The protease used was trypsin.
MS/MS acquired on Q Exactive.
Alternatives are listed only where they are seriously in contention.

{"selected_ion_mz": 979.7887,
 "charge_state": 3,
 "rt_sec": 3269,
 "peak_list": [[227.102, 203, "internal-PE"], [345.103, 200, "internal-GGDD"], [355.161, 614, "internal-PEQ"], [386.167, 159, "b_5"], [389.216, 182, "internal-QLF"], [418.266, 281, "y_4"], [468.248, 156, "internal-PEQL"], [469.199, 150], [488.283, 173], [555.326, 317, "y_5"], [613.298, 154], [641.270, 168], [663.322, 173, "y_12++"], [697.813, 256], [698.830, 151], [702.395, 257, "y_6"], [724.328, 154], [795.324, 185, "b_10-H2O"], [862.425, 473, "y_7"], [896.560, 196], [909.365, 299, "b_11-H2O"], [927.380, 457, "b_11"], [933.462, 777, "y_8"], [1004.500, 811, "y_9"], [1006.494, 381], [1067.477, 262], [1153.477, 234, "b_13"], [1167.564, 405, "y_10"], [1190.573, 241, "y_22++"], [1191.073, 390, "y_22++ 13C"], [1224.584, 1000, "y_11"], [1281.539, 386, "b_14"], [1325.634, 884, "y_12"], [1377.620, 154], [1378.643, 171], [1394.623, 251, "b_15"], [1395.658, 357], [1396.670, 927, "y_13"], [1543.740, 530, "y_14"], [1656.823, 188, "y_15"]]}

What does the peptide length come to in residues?
Residue count: 29.

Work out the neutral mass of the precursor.
2936.344 Da, obtained as 3 × (m/z − 1.00728).

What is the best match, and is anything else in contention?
{"GVGGDDGPGTNPEQLFATGYAAC(cam)FHSALK": 0.99}

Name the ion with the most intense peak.
The identity of the m/z 1224.584 peak is y_11: the last 11 residues (GYAACFHSALK), charge 1+.

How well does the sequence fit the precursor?
+1.5 ppm, based on a calculated m/z of 979.7873.

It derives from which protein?
Organic hydroperoxide resistance protein (Partial) (FRAAL0026, Q0RUN0), residues 10 to 38.

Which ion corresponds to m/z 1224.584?
Peak m/z 1224.584 -> y_11: the last 11 residues (GYAACFHSALK), charge 1+.